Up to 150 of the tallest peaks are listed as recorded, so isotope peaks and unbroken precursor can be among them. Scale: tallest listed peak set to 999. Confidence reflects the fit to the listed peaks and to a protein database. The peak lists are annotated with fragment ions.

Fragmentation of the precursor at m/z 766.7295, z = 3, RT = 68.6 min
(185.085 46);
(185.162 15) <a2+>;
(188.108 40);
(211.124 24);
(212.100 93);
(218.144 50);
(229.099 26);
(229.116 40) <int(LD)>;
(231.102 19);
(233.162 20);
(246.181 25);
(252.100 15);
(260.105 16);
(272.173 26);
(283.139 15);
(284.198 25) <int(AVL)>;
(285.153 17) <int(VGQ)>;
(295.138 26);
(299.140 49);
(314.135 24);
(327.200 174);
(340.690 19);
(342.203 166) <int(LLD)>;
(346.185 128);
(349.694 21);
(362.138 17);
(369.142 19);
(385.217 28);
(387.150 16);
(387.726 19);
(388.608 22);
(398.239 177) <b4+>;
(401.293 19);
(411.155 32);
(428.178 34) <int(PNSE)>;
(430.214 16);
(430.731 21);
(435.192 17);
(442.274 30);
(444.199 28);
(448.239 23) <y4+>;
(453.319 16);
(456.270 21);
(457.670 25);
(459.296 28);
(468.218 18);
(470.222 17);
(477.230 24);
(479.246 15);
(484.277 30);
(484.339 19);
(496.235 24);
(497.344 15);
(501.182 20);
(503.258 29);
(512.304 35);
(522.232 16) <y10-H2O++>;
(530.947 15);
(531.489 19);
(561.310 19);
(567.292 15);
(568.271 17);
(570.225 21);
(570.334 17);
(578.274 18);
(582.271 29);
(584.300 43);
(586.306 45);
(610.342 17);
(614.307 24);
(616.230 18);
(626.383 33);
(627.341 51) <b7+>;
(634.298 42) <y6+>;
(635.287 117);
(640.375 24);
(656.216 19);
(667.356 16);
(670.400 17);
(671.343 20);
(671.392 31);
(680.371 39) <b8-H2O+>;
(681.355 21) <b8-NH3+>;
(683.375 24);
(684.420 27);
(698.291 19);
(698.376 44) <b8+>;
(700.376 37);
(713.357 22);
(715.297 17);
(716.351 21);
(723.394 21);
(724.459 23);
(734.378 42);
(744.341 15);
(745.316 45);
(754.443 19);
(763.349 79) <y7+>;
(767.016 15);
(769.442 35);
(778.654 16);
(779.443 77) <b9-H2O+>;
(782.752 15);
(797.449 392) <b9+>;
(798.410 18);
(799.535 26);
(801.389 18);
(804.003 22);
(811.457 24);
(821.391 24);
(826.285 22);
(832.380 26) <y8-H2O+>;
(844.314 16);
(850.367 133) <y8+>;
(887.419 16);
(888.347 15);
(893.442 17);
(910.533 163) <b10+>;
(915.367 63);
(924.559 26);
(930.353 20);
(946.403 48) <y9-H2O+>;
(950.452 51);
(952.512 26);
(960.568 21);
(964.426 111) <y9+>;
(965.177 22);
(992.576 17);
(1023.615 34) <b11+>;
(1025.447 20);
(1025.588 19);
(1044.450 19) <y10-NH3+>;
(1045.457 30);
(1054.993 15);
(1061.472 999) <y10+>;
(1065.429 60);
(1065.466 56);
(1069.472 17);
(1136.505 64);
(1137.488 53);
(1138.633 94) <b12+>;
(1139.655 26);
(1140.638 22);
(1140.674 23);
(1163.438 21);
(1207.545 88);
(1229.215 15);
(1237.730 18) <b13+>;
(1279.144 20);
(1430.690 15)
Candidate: LVGQGATAVLLDVPNSEGETEAK
How sure: 99%
Could also be: n/a
Modifications: none
Calculated monoisotopic mass: 2297.1751 Da
Precursor error: -3.7 ppm
Organism: Rattus norvegicus
Neutral mass: 2297.167 Da
Stretches of unproven order: L1-Q4, G5-T7, G18-E19, T20-K23

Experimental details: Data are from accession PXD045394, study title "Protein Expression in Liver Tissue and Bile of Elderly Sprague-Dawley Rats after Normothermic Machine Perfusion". Sample source (organism): Rattus norvegicus. Conditions of this sample: strain: Sprague-Dawley; material: liver tissue. Digestion was done with trypsin. Data acquired on impact II.